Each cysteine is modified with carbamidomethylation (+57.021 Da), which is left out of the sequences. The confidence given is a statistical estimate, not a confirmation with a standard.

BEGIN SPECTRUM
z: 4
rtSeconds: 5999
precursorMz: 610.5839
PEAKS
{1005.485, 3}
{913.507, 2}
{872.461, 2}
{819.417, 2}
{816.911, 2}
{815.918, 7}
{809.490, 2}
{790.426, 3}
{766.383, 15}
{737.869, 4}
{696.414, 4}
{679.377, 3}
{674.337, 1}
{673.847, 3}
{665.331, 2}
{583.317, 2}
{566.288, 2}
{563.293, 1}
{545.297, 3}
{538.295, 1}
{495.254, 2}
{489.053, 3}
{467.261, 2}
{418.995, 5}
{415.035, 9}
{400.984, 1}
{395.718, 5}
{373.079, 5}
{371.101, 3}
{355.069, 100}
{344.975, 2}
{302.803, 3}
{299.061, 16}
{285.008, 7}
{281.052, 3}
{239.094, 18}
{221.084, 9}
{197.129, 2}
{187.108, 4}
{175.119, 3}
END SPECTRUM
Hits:
  GGGNLLAIIVGGAQEALDARPGAYR, 0.90
Chemical formula: C106H175N33O33
Theoretical neutral mass: 2438.3030 Da
Backbone bonds with an ion: 10 of 24
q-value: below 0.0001
Protein match: 2-acylglycerol O-acyltransferase 2 (Mogat2, Q80W94)
Position in protein: 176-200
Protein's organism: Mus musculus
Neutral mass: 2438.306 Da
Explained peaks: 175.119 y1 | 395.718 y7^2+ | 495.254 b6-NH3 | 545.297 y10^2+ | 563.293 y5 | 566.288 b7-NH3 | 583.317 b7 | 665.331 y12-NH3^2+ | 673.847 y12^2+ | 679.377 b8-NH3 | 696.414 b8 | 737.869 y14^2+ | 766.383 y15^2+ | 790.426 y7 | 809.490 b9 | 815.918 y16^2+ | 872.461 y17^2+

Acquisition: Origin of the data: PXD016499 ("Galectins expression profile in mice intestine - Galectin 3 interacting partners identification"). Sample species: Mus musculus. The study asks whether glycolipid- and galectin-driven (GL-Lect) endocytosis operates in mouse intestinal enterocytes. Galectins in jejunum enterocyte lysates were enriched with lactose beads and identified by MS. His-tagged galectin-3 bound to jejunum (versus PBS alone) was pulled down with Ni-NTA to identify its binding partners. Recorded for this sample: strain: C57BL/6; material: jejunum enterocytes. Digest: trypsin. Method used for fragmentation: HCD.